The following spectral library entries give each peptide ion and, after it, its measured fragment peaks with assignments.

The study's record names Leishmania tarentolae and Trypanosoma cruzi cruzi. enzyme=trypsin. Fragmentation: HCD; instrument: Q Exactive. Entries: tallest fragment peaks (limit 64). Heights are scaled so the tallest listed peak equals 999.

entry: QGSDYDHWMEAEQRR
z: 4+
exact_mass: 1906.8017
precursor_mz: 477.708
mz: [132.081, 136.076, 141.066, 143.081, 147.113, 157.061, 159.092, 166.061, 169.061, 170.060, 175.119, 178.053, 183.150, 199.180, 201.123, 203.066, 210.025, 212.021, 227.175, 230.143, 235.120, 251.103, 253.092, 258.107, 261.662, 312.177, 325.185, 330.182, 346.208, 348.117, 363.679, 370.136, 371.119, 394.705, 414.865, 416.157, 425.260, 427.203, 428.566, 453.205, 460.224, 461.234, 473.205, 473.455, 501.557, 507.560, 522.315, 545.903, 553.264, 574.913, 589.292, 602.783, 621.794, 642.338, 648.225, 659.333, 679.308, 680.321, 681.341, 722.428, 726.352, 767.372, 785.285, 839.436]
intensity: [124, 999, 273, 247, 174, 148, 734, 90, 308, 179, 611, 138, 194, 607, 126, 88, 360, 158, 123, 385, 180, 186, 200, 116, 108, 531, 117, 225, 239, 175, 87, 286, 129, 135, 259, 86, 99, 98, 118, 159, 511, 148, 213, 163, 104, 181, 639, 167, 874, 126, 187, 246, 282, 208, 340, 97, 246, 134, 101, 109, 442, 96, 90, 109]
ann: [null, "imm(Y)", null, null, null, null, "imm(W)", null, "b2-NH3", null, "y1", null, null, null, null, "internal SD", null, null, null, "y3 2+", null, null, "internal DH", "internal EQ", null, null, null, "y5 2+", null, null, null, "b4-H2O", "b4-NH3", "y6 2+", "y9 3+", "internal YDH", null, null, null, "y10 3+", "y7 2+", null, "p-H2O 4+", "p-NH3 4+", null, "y11 3+", null, "y12 3+", "y8 2+", "y13 3+", null, null, "y9 2+", "y5-NH3", "b6-H2O", null, "y10 2+", null, null, null, null, null, "b7-H2O", null]
Reliability: 0.99

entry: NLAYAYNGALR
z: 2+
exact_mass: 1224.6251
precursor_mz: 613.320
mz: [84.935, 86.097, 87.056, 88.040, 97.677, 98.024, 103.053, 110.072, 110.946, 136.076, 138.091, 141.102, 155.118, 157.134, 158.093, 169.097, 175.119, 178.053, 183.113, 185.129, 195.112, 200.139, 201.123, 207.113, 210.025, 211.108, 213.087, 217.134, 228.134, 235.108, 240.134, 254.148, 265.119, 271.177, 281.161, 282.144, 288.204, 298.138, 299.137, 299.171, 306.145, 325.187, 348.189, 359.240, 416.263, 417.215, 426.219, 462.235, 512.232, 525.292, 530.304, 596.326, 597.328, 693.369, 756.297, 764.406, 910.444, 927.468, 981.485, 998.290, 998.506, 998.727, 1094.568, 1121.574]
intensity: [21, 340, 33, 74, 53, 14, 31, 34, 31, 156, 19, 63, 130, 17, 12, 24, 122, 40, 159, 18, 13, 999, 25, 79, 58, 98, 12, 14, 766, 73, 85, 12, 15, 42, 51, 95, 13, 19, 14, 408, 18, 16, 12, 14, 42, 14, 23, 20, 14, 15, 85, 22, 25, 245, 14, 411, 16, 609, 18, 14, 610, 13, 13, 46]
ann: [null, "imm(L/I)", "a1", null, null, null, null, null, null, "imm(Y)", null, null, null, "internal LA-CO", "y1-NH3", null, "y1", null, null, "internal LA", null, "a2", null, "internal AY-CO", null, "b2-NH3", null, null, "b2", "internal AY", null, null, null, "a3", "b3-H2O", "b3-NH3", "y2", null, null, "b3", "internal AYA", null, "internal LAY", "y3", "y4", null, null, "b4", null, null, "y5", null, null, "y6", null, "y7", "y8-NH3", "y8", "y9-NH3", null, "y9", null, "y10-NH3", null]
Reliability: 0.99

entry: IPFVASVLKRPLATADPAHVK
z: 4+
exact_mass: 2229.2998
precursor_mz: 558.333
mz: [159.076, 166.965, 171.113, 173.092, 177.004, 178.054, 183.149, 187.072, 195.015, 209.139, 210.025, 211.009, 211.144, 212.021, 217.134, 219.149, 237.008, 237.135, 240.134, 245.128, 246.181, 247.144, 258.145, 276.169, 306.156, 318.181, 329.001, 336.167, 344.197, 347.011, 377.228, 383.240, 405.225, 415.233, 423.237, 454.277, 484.254, 502.265, 533.322, 551.331, 583.326, 601.334, 661.368, 661.897, 666.355, 667.350, 725.394, 735.428, 737.394, 758.422, 758.951, 783.950, 838.445, 852.009, 853.493, 887.522, 937.048, 966.583, 1037.649, 1065.640, 1152.681, 1223.715, 1322.786, 1469.843]
intensity: [27, 61, 28, 34, 27, 53, 115, 25, 191, 29, 304, 33, 122, 33, 505, 232, 27, 85, 33, 548, 120, 98, 26, 96, 127, 27, 52, 43, 228, 30, 36, 123, 143, 102, 32, 67, 35, 53, 34, 999, 60, 30, 31, 25, 140, 26, 26, 30, 84, 39, 40, 53, 32, 36, 58, 57, 25, 58, 28, 29, 47, 117, 69, 26]
ann: [null, null, null, null, null, null, "a2", null, null, null, null, null, "b2", null, null, null, null, null, "internal VAS-H2O", null, "y2", null, "internal VAS", "y5 2+", "internal PAH", "internal FVA", null, null, "internal PFV", null, null, "y3", "internal PAHV", "internal PFVA", null, "y4", null, "internal PFVAS", null, "y5", null, "internal PFVASV", null, null, "y6", null, null, null, "y7", null, "y14 2+", null, "y8", "y16 2+", null, "y17 2+", "y18 2+", null, null, null, null, null, null, null]
Reliability: 0.99

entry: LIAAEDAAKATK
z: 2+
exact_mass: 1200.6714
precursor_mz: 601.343
mz: [84.081, 86.097, 92.080, 97.677, 105.022, 109.907, 110.072, 129.103, 129.787, 136.076, 147.114, 157.133, 175.119, 184.206, 185.129, 194.150, 199.180, 209.104, 219.078, 221.778, 227.176, 227.195, 248.161, 249.099, 267.108, 298.213, 310.325, 322.187, 400.203, 429.276, 584.323, 587.304, 704.392, 728.038, 750.369, 833.433, 879.407, 904.472, 975.507, 976.494]
intensity: [225, 999, 45, 529, 52, 47, 987, 185, 59, 109, 74, 129, 284, 52, 102, 46, 646, 128, 55, 64, 304, 56, 74, 60, 155, 98, 48, 138, 105, 65, 92, 85, 124, 59, 267, 113, 227, 122, 284, 98]
ann: ["imm(K-NH3)", "imm(L/I)", null, null, null, null, null, "y1-H2O", null, null, "y1", null, null, null, null, null, "a2", null, null, null, "b2", null, "y2", null, null, "b3", null, null, null, "y4-H2O", null, null, "y7", null, null, "y8", null, "y9", "y10", null]
Reliability: 0.99